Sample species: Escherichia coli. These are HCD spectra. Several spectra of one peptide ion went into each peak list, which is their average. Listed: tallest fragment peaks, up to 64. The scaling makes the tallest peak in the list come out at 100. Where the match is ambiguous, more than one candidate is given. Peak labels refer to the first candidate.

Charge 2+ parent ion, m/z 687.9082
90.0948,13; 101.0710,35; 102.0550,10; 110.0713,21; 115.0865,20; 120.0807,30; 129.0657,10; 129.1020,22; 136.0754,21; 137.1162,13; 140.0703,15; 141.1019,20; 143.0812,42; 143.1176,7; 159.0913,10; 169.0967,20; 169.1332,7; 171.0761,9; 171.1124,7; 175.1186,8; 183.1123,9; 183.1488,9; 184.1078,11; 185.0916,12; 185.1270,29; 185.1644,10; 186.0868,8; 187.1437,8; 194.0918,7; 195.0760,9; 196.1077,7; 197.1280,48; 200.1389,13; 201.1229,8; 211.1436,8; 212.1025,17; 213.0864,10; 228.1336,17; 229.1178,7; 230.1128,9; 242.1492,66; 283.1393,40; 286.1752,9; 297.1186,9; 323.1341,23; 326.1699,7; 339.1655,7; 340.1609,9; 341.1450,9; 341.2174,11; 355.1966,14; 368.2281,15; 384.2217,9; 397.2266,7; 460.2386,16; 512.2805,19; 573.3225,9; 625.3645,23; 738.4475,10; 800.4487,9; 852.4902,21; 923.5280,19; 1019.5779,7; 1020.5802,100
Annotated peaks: y1 +R[Label:13C(6)15N(4)] at 185.1270, y3 +AQ at 384.2217, y4 +Q at 512.2805, y5 +I at 625.3645, y6 +L at 738.4475, y7 +N at 852.4902, y8 +A at 923.5280, y9 +P at 1020.5802, b2 +AA at 143.0812, b3 +V at 242.1492, a2 at 115.0865, int(PAN) at 283.1393, int(NLI) at 341.2174, imm Q at 101.0710
Assignment: AAVLPANLIQAQR[Label:13C(6)15N(4)] - near certain
PTMs: a heavy SILAC label on R13 | Theoretical neutral mass: 1373.8019 Da | Intensity explained: 42% | Protein: 6-phosphogluconate dehydrogenase, decarboxylating (gnd, P00350) | Organism: Escherichia coli